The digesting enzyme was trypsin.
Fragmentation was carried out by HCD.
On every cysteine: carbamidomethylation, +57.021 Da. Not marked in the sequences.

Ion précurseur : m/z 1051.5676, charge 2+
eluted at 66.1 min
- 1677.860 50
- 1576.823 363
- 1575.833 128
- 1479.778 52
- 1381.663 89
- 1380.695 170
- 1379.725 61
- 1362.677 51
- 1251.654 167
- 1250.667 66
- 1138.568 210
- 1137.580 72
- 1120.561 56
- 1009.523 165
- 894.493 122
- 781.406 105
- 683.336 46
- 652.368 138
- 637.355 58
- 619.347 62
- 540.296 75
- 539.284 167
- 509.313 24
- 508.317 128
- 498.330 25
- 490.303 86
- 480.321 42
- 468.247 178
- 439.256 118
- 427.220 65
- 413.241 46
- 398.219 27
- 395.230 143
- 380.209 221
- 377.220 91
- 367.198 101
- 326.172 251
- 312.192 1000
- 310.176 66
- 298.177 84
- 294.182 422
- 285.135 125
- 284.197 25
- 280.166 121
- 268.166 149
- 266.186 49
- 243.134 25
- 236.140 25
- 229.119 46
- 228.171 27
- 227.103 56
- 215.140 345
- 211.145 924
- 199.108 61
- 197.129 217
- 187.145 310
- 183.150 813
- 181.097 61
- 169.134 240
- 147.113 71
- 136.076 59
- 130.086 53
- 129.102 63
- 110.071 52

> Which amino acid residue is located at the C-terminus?
Lysine [K].

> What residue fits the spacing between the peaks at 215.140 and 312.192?
That is a gap of 97.052, so it matches proline (P) (residue mass 97.053).

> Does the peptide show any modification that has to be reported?
Yes, the peptide bears deamidation on Q10.

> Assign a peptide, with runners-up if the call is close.
TIPLTPVEIQ(deam)DLELATGYK (99%)

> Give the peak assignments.
129.102 [y1-H2O+] | 130.086 [y1-NH3+] | 136.076 [Imm-Y] | 147.113 [y1+] | 181.097 [internal TP-H2O] | 183.150 [internal IP-CO] | 187.145 [a2+] | 197.129 [b2-H2O+] | 199.108 [internal TP] | 211.145 [internal IP] | 215.140 [b2+] | 229.119 [internal VE] | 243.134 [internal EI] | 280.166 [internal TPV-H2O] | 284.197 [a3+] | 294.182 [b3-H2O+] | 298.177 [internal TPV] | 310.176 [y2+] | 312.192 [b3+] | 326.172 [internal PVE] | 367.198 [y3+] | 427.220 [internal TPVE] | 439.256 [internal PVEI] | 468.247 [y4+] | 508.317 [b5-H2O+] | 539.284 [y5+] | 637.355 [internal PLTPVE] | 652.368 [y6+] | 781.406 [y7+] | 894.493 [y8+] | 1009.523 [y9+] | 1120.561 [y10-H2O+] | 1138.568 [y10+] | 1251.654 [y11+] | 1362.677 [y12-H2O+] | 1380.695 [y12+] | 1479.778 [y13+] | 1576.823 [y14+] | 1677.860 [y15+]

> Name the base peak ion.
At m/z 312.192 the ion is b3+, which denotes the first 3 residues (TIP), charge 1+.